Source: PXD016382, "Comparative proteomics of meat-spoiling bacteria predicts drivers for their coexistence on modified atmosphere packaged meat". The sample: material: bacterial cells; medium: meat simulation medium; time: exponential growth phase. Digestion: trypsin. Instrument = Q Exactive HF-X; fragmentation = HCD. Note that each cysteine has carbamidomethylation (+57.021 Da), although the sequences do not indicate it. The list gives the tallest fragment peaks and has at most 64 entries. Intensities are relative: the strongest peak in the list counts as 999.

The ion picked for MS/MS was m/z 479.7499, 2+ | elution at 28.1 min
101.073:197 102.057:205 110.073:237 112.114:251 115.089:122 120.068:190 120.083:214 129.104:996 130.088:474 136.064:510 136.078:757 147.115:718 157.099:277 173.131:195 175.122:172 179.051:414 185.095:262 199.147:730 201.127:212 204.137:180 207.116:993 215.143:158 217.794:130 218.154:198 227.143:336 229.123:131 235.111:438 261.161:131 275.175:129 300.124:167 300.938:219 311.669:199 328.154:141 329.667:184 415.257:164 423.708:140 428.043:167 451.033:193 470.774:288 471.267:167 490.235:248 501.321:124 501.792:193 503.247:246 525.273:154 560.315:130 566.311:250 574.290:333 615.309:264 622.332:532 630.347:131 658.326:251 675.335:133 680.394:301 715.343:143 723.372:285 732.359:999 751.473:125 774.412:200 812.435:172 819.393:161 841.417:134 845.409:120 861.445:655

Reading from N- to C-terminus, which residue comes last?
Lysine (K).

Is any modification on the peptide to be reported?
No.

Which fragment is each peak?
y_1 (147.115), y_2 (218.154), y_5 (560.315), y_7 (774.412), y_8 (861.445), b_2 (185.095), b_3 (300.124), y_1-H2O (129.104), y_1-NH3 (130.088), y_2-NH3 (201.127), a_2 (157.099), imm(Q) (101.073)

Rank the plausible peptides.
1) PSDVDQVAK | 99%

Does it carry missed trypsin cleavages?
Missed cleavages: none.

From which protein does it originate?
Cell division protein FtsX (ftsX, A0A2X0RF48, Brochothrix thermosphacta), residues 132 to 140 (other genes whose proteins hold it: 1).